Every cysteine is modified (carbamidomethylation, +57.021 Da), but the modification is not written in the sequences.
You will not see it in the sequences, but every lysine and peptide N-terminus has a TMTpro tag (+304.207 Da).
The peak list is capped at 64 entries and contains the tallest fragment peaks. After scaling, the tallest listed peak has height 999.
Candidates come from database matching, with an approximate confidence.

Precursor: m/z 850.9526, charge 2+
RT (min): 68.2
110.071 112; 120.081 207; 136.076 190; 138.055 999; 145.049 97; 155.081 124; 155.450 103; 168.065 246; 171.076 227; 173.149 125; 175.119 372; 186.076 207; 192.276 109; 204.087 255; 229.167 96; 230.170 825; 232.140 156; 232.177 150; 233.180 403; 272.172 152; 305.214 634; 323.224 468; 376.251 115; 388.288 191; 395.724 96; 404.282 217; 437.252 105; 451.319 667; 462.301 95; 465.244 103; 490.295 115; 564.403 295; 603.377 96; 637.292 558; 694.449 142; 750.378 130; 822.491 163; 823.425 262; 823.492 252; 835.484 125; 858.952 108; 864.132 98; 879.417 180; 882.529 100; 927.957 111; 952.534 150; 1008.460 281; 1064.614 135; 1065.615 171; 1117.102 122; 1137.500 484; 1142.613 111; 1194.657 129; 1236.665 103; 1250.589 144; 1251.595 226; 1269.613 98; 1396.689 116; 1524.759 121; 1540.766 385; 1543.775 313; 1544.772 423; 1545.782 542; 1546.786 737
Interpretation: CGDLEEELK, very high
Elemental formula: C60[13C]14H123N13[15N]4O25S
Error: -2.4 ppm
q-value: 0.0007
Precursor neutral mass: 1699.891 Da
Peak identities: tag ion 305.214; a1 437.252; y1 451.319; b1 465.244; y2 564.403; b3 637.292; b4 750.378; y4 822.491; b5 879.417; b6 1008.460; y6 1064.614; y6 iso1 1065.615; b7 1137.500; y8 1236.665; b8 1250.589

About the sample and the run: Source organism: Homo sapiens. Digested with trypsin. Instrument: Orbitrap Exploris 480, HCD.